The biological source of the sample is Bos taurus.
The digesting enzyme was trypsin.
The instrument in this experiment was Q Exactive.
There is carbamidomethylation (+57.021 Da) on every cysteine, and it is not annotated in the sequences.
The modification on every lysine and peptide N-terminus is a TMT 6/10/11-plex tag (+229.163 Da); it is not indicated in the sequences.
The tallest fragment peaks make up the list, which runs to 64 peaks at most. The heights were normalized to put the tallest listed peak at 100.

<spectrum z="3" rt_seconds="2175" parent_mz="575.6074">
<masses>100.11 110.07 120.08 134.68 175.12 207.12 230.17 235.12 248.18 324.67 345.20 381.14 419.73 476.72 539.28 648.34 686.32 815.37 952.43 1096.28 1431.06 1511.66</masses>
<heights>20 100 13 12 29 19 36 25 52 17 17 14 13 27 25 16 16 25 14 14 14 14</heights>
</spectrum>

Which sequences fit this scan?
DHGHPHESYNFR - 0.99

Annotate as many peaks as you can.
ion	m/z
immonium H	110.07
immonium F	120.08
y1	175.12
internal-HP-CO	207.12
intact tag	230.17
internal-HP	235.12
b1	345.20
y7²⁺	476.72
b3	539.28
y5	686.32
y6	815.37
y7	952.43

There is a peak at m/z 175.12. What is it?
m/z 175.12: y1, the last residue (R), charge 1+.

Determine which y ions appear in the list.
y1, y5, y6 and y7.